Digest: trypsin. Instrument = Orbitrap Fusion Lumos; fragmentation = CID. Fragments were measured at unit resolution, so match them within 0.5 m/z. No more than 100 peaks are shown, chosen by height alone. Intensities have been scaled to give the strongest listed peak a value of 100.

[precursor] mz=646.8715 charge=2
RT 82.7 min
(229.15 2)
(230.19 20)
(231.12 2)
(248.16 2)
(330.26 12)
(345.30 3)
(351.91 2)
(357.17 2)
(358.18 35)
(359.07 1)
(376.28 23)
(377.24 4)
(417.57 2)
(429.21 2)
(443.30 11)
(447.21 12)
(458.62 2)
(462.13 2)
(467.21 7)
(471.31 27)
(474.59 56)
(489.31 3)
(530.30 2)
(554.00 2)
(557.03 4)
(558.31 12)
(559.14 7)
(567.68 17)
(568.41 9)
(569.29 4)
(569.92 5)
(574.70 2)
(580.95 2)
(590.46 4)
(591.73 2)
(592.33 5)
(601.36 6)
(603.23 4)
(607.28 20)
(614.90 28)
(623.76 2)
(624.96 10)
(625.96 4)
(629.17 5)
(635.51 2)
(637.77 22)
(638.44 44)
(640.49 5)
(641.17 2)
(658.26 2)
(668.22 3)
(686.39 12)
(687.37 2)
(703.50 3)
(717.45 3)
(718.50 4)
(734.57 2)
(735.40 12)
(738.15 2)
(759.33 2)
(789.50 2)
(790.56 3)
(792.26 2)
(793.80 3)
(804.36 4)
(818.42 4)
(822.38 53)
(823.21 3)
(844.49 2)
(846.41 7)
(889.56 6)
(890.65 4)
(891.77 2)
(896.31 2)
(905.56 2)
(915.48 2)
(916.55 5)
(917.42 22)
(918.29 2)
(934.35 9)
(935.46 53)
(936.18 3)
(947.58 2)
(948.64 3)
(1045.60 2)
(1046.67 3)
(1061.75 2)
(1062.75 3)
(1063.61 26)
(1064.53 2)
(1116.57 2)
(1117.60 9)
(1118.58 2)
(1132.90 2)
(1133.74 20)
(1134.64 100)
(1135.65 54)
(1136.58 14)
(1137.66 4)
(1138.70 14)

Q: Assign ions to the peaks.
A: 376.28 y1 +K(+229.16), 447.21 y2 +A, 607.28 y3 +C(+57.02), 735.40 y4 +Q, 822.38 y5 +S, 935.46 y6 +L, 358.18 b1 +(+229.16)-Q, 471.31 b2 +L, 558.31 b3 +S, 686.39 b4 +Q, 846.41 b5 +C(+57.02), 917.42 b6 +A, 429.21 y2-H2O, 804.36 y5-H2O, 330.26 a1, 443.30 a2, 818.42 a5, 637.77 p-H2O++, 359.07 b1 isotope, 377.24 y1 isotope, 687.37 b4 isotope, 823.21 y5 isotope, 918.29 b6 isotope

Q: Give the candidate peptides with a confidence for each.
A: (+229.16)-QLSQC(+57.02)AK(+229.16)
Conf.: 0.99

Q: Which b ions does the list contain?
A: b1, b2, b3, b4, b5 and b6.